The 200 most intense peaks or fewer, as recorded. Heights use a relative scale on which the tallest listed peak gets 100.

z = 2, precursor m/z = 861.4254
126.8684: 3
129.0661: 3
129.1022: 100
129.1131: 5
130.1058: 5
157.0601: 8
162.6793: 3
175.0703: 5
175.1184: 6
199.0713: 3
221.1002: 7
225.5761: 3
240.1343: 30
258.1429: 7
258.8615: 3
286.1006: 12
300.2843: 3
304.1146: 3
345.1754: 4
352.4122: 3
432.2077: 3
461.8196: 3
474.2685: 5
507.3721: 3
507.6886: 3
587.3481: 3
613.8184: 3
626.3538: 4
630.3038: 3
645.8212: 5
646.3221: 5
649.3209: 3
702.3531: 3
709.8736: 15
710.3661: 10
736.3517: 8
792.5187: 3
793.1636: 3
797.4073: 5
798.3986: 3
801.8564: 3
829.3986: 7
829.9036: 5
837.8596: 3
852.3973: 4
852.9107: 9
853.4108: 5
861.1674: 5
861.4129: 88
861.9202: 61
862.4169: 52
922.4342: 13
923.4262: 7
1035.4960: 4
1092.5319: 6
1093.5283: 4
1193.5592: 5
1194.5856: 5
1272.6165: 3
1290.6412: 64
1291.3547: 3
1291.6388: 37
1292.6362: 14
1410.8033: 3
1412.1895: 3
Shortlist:
1. SSEKPTGLWSTASSQR | 99%
Elemental formula: C72H116N22O27
Calculated mass: 1720.8380 Da
Explained intensity: 33%
Observed mass: 1720.836 Da
Order not shown by the fragments: P5-T6, G7-L8, T11-Q15
Interpreted peaks: 175.1184 is y1, 649.3209 is y6, 736.3517 is y7, 922.4342 is y8, 1092.5319 is y10, 1290.6412 is y12, 645.8212 is y12^2, 709.8736 is y13^2, 175.0703 is b2, 304.1146 is b3, 432.2077 is b4, 630.3038 is b6, 1272.6165 is y12-18, 157.0601 is b2-18, 286.1006 is b3-18, 852.9107 is precursor-17^2, 345.1754 is internal SEK, 129.1131 is immonium R, 646.3221 is y12^2+i, 853.4108 is precursor-17^2+i, 1093.5283 is y10+i, 1291.6388 is y12+i, 1292.6362 is y12+2i

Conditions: This sample is of Homo sapiens origin. The sample: strain: HEK293; material: cell lysate; extract: GFP-Trap affinity pull-down. Digestion was done with trypsin. The measurements used Q Exactive HF-X as the mass spectrometer and HCD for fragmentation.